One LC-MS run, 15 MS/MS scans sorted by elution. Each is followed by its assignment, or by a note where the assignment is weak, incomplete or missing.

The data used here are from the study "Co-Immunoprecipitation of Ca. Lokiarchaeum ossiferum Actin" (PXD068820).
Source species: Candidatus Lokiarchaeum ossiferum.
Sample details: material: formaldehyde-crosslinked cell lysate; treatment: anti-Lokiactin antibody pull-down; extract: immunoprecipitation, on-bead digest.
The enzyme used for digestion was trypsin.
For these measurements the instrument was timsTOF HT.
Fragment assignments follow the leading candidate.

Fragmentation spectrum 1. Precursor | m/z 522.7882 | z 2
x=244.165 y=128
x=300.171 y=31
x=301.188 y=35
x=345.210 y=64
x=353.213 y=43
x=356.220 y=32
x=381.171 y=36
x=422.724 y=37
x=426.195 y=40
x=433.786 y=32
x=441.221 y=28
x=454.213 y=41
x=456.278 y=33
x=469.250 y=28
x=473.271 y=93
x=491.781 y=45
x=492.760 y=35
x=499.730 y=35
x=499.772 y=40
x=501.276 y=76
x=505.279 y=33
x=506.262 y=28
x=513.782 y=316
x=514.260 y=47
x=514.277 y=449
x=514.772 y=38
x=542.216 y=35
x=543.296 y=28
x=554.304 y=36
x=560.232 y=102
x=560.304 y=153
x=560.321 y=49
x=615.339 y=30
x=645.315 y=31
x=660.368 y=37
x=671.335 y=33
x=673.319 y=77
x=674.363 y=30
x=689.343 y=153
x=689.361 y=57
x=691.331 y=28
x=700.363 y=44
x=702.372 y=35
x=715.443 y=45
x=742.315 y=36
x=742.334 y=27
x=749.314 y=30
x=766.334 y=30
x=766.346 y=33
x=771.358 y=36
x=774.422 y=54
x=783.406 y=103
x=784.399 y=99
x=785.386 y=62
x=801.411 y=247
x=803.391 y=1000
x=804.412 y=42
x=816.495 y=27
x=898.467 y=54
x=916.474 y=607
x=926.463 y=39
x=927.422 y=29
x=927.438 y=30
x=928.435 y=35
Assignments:
244.165 → y2
345.210 → y3
473.271 → y4
560.304 → y5
689.343 → y6
803.391 → y7
916.474 → y8
700.363 → b6
801.411 → b7
898.467 → b8
671.335 → y6-H2O
785.386 → y7-H2O
783.406 → b7-H2O
441.221 → b8-NH3++
513.782 → parent-H2O++
514.277 → parent-NH3++
Plausible peptides:
1) KLNESQTPK: 75%

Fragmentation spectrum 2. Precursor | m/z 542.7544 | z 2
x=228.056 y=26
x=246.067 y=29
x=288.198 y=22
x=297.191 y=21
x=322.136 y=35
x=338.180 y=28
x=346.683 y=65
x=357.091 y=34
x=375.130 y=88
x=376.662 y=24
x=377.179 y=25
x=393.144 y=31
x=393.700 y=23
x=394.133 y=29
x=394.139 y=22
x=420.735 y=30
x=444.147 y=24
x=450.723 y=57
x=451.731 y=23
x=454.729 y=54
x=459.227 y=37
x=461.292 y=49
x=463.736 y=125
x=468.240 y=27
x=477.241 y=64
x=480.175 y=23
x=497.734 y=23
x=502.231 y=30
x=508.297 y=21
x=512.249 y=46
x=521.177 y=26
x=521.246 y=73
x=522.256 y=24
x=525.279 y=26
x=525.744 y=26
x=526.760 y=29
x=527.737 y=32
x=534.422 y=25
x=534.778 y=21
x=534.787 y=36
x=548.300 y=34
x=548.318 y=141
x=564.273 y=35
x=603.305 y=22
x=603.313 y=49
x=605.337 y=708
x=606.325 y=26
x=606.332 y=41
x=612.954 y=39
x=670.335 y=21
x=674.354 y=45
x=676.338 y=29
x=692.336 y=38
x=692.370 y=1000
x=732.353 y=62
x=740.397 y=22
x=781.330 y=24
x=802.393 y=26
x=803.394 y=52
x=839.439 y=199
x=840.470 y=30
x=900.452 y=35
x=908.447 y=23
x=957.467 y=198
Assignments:
461.292 → y4
548.318 → y5
605.337 → y6
692.370 → y7
346.683 → y7++
839.439 → y8
463.736 → y9++
393.144 → b3
480.175 → b4
674.354 → y7-H2O
338.180 → y7-NH3++
908.447 → y9-H2O
454.729 → y9-H2O++
375.130 → b3-H2O
Plausible peptides:
1) (carb)-DSFSGSGTRK: 85%
Modified residues: carbamylation on the N-terminus; Theoretical neutral mass: 1083.4945 Da; Order taken from the database: G7-K10

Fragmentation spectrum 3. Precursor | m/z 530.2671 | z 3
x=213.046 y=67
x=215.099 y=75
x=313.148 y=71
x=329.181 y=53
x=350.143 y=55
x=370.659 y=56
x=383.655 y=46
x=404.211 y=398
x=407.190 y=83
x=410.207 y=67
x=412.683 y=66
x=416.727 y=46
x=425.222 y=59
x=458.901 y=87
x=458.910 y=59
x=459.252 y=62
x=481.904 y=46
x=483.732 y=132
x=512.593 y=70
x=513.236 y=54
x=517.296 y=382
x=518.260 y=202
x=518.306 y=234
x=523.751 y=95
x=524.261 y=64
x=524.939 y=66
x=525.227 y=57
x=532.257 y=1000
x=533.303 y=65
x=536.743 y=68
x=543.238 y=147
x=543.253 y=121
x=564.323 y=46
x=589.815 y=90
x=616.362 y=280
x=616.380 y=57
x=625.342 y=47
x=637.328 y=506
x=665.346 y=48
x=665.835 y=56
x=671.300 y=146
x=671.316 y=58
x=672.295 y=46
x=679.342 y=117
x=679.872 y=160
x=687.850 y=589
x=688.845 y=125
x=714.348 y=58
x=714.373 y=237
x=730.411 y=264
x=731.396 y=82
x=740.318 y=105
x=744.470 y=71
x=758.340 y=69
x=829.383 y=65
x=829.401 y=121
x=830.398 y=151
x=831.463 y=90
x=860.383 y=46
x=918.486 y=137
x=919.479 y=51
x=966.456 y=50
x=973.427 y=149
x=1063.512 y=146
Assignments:
404.211 → y4
517.296 → y5
616.362 → y6
730.411 → y7
831.463 → y8
918.486 → y9
543.238 → b5
671.300 → b6
758.340 → b7
973.427 → b9
536.743 → b10++
329.181 → y3-H2O
525.227 → b5-H2O
740.318 → b7-H2O
370.659 → b7-H2O++
524.261 → parent-H2O+++
313.148 → int(PSQ)
Plausible peptides:
1) KDDPSQSTNVLGEAK: 99%
Modified residues: none; Theoretical neutral mass: 1587.7740 Da; Species: Staphylococcus aureus; Order taken from the database: K1-S5, G12-K15

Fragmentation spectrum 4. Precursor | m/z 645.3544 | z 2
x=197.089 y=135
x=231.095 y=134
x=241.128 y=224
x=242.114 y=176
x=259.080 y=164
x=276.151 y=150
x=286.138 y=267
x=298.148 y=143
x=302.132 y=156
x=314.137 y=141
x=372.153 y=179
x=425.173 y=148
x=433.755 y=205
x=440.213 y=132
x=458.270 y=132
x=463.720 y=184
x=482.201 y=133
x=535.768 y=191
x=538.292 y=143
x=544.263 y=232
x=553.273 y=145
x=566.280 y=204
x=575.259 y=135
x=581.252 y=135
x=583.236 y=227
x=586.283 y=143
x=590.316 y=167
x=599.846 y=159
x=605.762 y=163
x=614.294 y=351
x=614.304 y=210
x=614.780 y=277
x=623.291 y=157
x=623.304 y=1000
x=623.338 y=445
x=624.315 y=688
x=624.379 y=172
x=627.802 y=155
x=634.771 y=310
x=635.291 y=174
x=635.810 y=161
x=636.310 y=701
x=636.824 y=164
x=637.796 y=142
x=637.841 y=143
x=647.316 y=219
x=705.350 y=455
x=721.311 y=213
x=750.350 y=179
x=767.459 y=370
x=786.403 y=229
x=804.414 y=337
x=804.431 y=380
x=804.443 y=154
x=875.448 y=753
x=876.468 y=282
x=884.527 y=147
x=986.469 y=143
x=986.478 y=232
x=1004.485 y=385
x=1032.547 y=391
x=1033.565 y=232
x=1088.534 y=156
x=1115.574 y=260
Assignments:
804.443 → y7
1032.547 → y9
884.527 → b8
1115.574 → b10
575.259 → y5-NH3
241.128 → b2-NH3
433.755 → b8-H2O++
Plausible peptides:
1) TREVVIVSAC(cam)R: 55%

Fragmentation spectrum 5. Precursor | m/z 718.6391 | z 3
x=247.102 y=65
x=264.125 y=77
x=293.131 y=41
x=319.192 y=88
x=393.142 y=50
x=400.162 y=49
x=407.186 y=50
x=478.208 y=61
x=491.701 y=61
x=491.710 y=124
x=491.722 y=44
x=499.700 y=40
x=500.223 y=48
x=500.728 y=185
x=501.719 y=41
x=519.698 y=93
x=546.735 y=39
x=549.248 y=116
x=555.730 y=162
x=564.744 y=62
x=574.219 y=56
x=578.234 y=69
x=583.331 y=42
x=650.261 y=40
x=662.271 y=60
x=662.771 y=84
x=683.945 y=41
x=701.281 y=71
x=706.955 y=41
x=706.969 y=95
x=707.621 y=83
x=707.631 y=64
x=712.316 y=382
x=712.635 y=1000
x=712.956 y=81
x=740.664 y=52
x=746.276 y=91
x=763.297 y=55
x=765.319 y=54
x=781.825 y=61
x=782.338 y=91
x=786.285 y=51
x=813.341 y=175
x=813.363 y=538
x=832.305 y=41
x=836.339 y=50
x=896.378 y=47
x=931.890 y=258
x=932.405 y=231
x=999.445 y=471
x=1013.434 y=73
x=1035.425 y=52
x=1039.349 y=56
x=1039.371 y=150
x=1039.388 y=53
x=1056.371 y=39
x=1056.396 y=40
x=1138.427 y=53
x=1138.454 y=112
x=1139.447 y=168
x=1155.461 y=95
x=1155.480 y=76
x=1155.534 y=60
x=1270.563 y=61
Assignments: -
Plausible peptides: no confident match

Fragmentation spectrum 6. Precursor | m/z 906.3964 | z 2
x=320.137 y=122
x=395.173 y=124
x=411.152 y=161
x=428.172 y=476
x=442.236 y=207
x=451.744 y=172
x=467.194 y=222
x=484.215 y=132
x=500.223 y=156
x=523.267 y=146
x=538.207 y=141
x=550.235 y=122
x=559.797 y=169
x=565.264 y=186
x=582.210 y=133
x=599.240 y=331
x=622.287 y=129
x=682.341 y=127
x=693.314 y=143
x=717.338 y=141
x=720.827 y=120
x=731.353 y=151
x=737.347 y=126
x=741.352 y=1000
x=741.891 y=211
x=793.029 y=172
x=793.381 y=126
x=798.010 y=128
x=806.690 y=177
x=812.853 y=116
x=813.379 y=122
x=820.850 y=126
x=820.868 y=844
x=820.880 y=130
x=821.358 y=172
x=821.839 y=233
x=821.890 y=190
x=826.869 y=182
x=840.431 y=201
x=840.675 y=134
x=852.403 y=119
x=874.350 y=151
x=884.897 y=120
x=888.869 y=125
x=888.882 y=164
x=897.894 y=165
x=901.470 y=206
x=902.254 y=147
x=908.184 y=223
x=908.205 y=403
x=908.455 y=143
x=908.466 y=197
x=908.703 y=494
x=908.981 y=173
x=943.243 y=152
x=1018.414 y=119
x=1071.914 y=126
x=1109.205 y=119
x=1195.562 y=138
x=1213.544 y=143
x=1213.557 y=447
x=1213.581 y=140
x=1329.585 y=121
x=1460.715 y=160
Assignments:
565.264 → y5
622.287 → y6
1213.557 → y11
820.868 → y15++
484.215 → b5
599.240 → b6
467.194 → b5-NH3
582.210 → b6-NH3
897.894 → parent-NH3++
Plausible peptides:
1) GNPNTDPEFFAGDCTVK: 90%
Modified residues: none; Theoretical neutral mass: 1810.7832 Da; Species: Candidatus Lokiarchaeum; Order taken from the database: G1-N2, P3-T5, P7-A11, D13-K17

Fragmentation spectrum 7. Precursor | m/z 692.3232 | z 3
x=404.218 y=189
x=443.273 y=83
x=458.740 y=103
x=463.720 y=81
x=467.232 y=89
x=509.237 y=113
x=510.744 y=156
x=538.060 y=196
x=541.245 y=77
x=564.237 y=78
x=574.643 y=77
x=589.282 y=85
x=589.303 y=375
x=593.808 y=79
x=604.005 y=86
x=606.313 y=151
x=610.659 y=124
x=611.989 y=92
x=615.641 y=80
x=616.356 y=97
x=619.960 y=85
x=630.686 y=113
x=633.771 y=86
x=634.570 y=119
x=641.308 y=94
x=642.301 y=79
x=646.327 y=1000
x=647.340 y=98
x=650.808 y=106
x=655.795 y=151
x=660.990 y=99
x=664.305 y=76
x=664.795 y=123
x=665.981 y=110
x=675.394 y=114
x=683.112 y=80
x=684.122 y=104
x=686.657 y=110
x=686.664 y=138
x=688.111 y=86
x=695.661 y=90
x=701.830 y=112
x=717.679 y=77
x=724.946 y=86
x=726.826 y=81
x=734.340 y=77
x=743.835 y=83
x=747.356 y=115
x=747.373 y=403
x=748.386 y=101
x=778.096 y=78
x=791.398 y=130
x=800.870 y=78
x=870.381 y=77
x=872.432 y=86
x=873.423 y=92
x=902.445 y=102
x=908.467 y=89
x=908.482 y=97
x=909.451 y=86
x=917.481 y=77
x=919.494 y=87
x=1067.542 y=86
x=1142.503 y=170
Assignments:
404.218 → y4
589.303 → y7
646.327 → y8
747.373 → y9
467.232 → y10++
510.744 → y11++
872.432 → y17++
1142.503 → b10
664.795 → b11++
743.835 → b13++
800.870 → b15++
655.795 → b11-H2O++
686.657 → parent-NH3+++
Plausible peptides:
1) SDQ(deam)YGRVFTSWTGGGAAASR: 80%

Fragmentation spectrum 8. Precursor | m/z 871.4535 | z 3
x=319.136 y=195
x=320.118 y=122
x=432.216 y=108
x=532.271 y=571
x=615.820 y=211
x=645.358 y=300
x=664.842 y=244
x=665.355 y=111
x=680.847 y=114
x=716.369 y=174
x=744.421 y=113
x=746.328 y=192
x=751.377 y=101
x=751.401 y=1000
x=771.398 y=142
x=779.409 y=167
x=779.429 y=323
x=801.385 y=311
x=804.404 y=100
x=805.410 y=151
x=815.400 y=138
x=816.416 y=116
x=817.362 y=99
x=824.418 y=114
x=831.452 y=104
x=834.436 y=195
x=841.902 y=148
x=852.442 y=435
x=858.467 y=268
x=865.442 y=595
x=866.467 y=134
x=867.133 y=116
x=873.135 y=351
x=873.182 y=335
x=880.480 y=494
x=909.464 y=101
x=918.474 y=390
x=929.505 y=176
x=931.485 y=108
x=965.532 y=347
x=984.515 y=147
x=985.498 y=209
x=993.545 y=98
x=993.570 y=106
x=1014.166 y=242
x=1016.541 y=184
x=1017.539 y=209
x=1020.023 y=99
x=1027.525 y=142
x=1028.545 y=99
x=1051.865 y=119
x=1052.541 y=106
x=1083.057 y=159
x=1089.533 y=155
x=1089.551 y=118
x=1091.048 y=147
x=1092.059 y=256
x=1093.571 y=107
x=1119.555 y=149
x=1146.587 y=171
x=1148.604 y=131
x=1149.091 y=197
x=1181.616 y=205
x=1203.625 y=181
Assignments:
751.401 → y7
852.442 → y8
965.532 → y9
1181.616 → y11
680.847 → b12++
716.369 → b13++
824.418 → b15++
931.485 → b17++
834.436 → y8-H2O
532.271 → b5-H2O
751.377 → b14-NH3++
815.400 → b15-H2O++
865.442 → parent-H2O+++
Plausible peptides:
1) TFTVTEKPEVIDASELTPAATTYK: 40%

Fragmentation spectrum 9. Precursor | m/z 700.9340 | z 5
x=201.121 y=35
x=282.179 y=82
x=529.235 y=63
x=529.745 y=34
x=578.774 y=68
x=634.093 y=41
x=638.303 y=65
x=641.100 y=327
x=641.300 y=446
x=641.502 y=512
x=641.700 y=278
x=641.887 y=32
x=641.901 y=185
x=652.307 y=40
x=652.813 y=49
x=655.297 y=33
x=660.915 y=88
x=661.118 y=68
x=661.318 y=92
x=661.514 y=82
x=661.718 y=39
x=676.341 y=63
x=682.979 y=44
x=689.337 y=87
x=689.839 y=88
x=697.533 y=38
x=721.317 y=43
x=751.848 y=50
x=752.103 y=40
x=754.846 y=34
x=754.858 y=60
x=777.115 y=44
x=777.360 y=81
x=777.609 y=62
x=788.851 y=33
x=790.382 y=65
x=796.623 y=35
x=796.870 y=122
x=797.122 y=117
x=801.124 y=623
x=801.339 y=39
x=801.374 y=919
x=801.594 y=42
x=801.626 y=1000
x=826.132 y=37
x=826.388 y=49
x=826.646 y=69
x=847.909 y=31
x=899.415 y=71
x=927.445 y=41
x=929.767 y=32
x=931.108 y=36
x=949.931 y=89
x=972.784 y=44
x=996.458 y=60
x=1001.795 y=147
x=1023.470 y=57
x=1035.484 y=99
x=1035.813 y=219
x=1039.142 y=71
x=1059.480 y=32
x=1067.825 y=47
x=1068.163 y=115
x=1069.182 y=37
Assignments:
676.341 → y5
790.382 → y6
927.445 → y7
689.337 → y11++
754.858 → y12++
847.909 → y14++
899.415 → y15++
949.931 → y16++
1023.470 → y17++
929.767 → y23+++
972.784 → y24+++
1001.795 → y25+++
1035.484 → y26+++
1067.825 → y27+++
641.100 → y27^5
660.915 → y28^5
201.121 → b2
282.179 → b3-H2O
697.533 → parent-NH3^5
641.300 → y27^5 M+1
641.502 → y27^5 M+2
641.700 → y27^5 M+3
661.118 → y28^5 M+1
661.318 → y28^5 M+2
661.514 → y28^5 M+3
689.839 → y11++ M+1
1035.813 → y26+++ M+1
1068.163 → y27+++ M+1
Plausible peptides:
1) LSVPTSEWQRGDVFTCSVMHEALHNHYTQK: 90%
Modified residues: none; Theoretical neutral mass: 3499.6401 Da; Order taken from the database: L1-S2, W8-V13, S17-V18, H20-L23, H26-K30

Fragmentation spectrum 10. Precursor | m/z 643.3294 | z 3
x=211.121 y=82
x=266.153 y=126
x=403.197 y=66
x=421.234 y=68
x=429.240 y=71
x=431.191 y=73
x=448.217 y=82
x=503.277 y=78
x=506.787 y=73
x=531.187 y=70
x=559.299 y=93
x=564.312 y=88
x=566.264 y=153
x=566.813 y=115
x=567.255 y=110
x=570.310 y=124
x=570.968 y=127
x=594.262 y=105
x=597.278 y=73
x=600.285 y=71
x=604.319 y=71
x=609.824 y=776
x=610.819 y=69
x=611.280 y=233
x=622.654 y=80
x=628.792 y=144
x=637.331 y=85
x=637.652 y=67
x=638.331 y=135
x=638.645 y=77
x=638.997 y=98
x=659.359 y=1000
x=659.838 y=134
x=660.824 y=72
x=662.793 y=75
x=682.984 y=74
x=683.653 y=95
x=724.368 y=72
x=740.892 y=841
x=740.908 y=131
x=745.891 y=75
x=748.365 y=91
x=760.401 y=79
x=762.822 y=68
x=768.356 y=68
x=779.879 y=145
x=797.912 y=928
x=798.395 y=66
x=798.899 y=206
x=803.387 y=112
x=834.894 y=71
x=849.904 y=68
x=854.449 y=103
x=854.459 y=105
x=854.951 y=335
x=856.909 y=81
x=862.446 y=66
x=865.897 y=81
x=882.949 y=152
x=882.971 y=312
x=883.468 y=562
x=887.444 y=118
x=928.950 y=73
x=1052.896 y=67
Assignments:
609.824 → y11++
659.359 → y12++
740.892 → y13++
797.912 → y14++
854.449 → y15++
882.971 → y16++
448.217 → b4
611.280 → b5
431.191 → b4-NH3
594.262 → b5-NH3
637.331 → parent-H2O+++
637.652 → parent-NH3+++
883.468 → y16++ M+1
Plausible peptides:
1) YGLNYVSCSPFRVPVAR: 90%
Modified residues: none; Theoretical neutral mass: 1926.9774 Da; Species: Candidatus Lokiarchaeum; Order taken from the database: S7-R17

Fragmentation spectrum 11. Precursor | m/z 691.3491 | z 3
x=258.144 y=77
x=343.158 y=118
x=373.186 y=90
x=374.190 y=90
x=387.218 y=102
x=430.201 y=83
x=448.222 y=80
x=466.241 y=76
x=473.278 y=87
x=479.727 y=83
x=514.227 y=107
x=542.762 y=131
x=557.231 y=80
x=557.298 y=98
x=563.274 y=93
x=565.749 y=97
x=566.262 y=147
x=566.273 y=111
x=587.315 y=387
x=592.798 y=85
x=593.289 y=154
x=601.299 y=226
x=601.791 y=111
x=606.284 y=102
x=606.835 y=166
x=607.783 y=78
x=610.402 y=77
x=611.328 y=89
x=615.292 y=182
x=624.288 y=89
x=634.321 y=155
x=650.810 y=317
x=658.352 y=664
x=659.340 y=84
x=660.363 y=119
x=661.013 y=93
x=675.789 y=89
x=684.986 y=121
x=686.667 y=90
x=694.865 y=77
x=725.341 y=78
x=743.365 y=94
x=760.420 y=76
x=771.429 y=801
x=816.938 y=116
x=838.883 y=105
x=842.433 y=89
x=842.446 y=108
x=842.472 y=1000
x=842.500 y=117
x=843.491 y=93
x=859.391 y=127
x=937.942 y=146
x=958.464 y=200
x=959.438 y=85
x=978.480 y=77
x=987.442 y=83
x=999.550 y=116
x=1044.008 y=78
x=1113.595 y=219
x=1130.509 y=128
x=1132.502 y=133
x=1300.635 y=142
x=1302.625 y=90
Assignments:
473.278 → y4
587.315 → y5
658.352 → y6
771.429 → y7
842.472 → y8
1113.595 → y11
557.298 → y11++
606.835 → y12++
816.938 → y15++
634.321 → y17+++
859.391 → b7
430.201 → b7++
958.464 → b8
479.727 → b8++
1130.509 → b10
565.749 → b10++
615.292 → b11++
1300.635 → b12
650.810 → b12++
258.144 → y2-NH3
606.284 → b11-H2O++
Plausible peptides:
1) LGHMWSFVN(deam)GVALANPTQK selected as M+1: 60%

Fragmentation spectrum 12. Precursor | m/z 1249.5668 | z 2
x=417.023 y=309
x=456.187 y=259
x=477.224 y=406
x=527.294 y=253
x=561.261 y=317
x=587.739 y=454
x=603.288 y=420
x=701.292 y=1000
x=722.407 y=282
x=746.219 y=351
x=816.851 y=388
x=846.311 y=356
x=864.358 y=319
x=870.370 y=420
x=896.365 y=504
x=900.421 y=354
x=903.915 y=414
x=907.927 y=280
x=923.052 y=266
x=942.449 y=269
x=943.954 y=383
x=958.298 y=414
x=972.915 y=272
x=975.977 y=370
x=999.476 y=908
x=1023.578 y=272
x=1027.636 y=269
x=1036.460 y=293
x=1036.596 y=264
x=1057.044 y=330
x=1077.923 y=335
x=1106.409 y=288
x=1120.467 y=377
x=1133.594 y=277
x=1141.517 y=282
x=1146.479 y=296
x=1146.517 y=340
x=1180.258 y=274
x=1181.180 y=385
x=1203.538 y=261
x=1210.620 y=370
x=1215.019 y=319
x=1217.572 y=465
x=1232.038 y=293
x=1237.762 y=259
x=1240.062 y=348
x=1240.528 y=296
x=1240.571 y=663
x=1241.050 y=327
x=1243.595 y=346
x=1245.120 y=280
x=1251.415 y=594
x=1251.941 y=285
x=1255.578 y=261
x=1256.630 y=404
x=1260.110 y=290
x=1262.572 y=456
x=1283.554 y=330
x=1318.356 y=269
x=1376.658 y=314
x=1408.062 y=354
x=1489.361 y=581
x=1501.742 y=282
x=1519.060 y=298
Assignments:
561.261 → y4
999.476 → y8
1146.517 → y9
1217.572 → parent-CH4SO++
1240.571 → parent-H2O++
1241.050 → parent-NH3++
Plausible peptides:
1) (carb)-DQQSAFYEILNM(ox)PNLNEEQR: 25%

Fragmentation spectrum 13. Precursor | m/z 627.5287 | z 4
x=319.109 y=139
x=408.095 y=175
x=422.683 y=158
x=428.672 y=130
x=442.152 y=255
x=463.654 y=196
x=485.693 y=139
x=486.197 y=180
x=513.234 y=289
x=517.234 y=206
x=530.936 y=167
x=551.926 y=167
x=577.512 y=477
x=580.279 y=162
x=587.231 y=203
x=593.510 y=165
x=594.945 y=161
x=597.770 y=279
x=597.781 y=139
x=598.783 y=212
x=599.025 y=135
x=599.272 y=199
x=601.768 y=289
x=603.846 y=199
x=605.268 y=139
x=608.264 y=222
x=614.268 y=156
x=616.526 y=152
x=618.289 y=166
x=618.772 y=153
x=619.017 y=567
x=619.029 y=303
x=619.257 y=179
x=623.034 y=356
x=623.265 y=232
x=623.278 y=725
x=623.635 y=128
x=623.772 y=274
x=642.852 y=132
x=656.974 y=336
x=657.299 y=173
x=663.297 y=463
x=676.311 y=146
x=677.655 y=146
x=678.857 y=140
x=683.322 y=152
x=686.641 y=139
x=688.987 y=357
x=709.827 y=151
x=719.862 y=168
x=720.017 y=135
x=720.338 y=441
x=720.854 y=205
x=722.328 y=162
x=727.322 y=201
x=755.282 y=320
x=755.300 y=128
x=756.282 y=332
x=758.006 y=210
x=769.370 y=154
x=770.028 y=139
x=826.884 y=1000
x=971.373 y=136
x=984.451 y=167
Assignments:
597.770 → y9++
663.297 → y10++
769.370 → y12++
826.884 → y13++
618.289 → y15+++
984.451 → y16++
688.987 → y17+++
727.322 → y18+++
442.152 → b4
755.282 → b7
623.034 → parent-NH3++++
756.282 → b7 M+1
Plausible peptides:
1) NPDDPDTVDVIMHMLDRDHDR selected as M+1: 55%
2) N(deam)PDDPDTVDVIMHMLDRDHDR: 30%
A deamidated peptide is hard to tell from a heavier isotope of the unmodified one.
Species: Homo sapiens

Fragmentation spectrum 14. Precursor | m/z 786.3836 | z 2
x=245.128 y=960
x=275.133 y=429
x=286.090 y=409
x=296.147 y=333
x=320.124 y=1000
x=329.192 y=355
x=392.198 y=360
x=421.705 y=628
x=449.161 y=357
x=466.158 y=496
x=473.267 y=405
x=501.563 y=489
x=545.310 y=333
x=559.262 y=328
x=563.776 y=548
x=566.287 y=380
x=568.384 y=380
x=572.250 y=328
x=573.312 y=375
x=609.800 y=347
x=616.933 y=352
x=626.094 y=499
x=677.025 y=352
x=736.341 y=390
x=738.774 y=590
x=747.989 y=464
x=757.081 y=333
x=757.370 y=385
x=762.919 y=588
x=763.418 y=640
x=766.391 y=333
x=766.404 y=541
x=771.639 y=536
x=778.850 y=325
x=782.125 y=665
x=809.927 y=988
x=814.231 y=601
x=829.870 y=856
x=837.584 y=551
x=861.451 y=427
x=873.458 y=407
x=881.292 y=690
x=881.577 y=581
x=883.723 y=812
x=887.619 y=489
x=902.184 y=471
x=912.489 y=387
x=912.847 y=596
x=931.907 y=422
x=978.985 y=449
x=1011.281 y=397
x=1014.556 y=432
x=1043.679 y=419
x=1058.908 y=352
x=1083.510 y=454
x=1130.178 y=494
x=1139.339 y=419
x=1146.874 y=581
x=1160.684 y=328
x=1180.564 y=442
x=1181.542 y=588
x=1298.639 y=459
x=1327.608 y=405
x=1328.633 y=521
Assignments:
320.124 → y2
449.161 → y3
1083.510 → y9
1180.564 → y10
1327.608 → y11
245.128 → b2
392.198 → b3
Plausible peptides:
1) LMFPVEHGVIEDW: 30%

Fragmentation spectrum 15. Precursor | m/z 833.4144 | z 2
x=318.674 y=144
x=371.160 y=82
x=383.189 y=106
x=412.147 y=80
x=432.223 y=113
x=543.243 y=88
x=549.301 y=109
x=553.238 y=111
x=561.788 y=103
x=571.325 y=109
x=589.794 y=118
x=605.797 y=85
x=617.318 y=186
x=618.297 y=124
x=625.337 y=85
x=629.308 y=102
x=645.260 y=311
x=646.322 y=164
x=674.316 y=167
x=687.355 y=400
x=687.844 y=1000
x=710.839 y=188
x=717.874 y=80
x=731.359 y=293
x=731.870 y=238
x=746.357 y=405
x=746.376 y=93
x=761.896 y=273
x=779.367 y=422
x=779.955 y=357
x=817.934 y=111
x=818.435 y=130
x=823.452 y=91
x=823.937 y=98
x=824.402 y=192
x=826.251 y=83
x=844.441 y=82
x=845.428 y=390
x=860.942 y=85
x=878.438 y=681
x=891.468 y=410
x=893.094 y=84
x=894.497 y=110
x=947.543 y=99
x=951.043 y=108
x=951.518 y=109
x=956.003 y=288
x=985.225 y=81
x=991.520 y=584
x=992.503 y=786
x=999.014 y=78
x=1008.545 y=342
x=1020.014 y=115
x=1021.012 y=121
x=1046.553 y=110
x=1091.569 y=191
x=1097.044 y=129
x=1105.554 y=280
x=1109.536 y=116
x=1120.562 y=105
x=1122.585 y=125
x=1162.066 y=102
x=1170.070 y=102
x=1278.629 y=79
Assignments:
432.223 → y3
618.297 → y4
746.357 → y5
845.428 → y6
992.503 → y7
1091.569 → y8
687.844 → y11++
731.359 → y12++
674.316 → b7
646.322 → a7
824.402 → parent-H2O++
371.160 → int(SPAD)
Plausible peptides:
1) GFSPADVFVQWQ(deam)QR: 45%
2) GFSPADVFVQWQQ(deam)R: 45%
3) GFSPADVFVQ(deam)WQQR: 10%
Localization is not certain.